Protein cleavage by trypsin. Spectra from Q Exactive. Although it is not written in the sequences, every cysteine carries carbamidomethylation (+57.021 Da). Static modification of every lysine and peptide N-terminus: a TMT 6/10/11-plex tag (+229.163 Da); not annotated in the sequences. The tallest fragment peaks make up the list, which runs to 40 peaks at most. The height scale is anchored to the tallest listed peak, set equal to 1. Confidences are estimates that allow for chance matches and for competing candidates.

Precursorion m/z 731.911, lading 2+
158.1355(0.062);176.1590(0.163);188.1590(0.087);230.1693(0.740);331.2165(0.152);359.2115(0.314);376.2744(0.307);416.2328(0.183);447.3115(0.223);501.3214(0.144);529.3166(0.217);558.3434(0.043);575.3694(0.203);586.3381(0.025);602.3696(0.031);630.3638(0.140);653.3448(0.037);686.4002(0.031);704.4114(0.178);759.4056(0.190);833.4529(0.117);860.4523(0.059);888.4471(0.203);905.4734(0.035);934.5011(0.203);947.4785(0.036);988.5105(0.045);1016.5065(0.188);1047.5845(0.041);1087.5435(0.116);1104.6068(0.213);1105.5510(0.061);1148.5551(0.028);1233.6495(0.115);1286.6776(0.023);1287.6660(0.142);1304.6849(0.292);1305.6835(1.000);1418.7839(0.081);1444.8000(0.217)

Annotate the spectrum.
- y1+, 376.2744
- y2+, 447.3115
- y3+, 575.3694
- y4+, 704.4114
- y5+, 833.4529
- y6+, 934.5011
- y7+, 1047.5845
- y8+, 1104.6068
- b1+, 359.2115
- b2+, 416.2328
- b3+, 529.3166
- b4+, 630.3638
- b5+, 759.4056
- b6+, 888.4471
- b7+, 1016.5065
- b8+, 1087.5435
- y3-NH3+, 558.3434
- y4-H2O+, 686.4002
- a1+, 331.2165
- a3+, 501.3214
- a4+, 602.3696
- a6+, 860.4523
- a7+, 988.5105
- cleaved tag, 230.1693

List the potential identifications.
EGLTEEQAK
Estimated probability: 99%

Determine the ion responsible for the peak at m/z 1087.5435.
m/z 1087.5435, ion b8+, the first 8 residues (EGLTEEQA), charge 1+.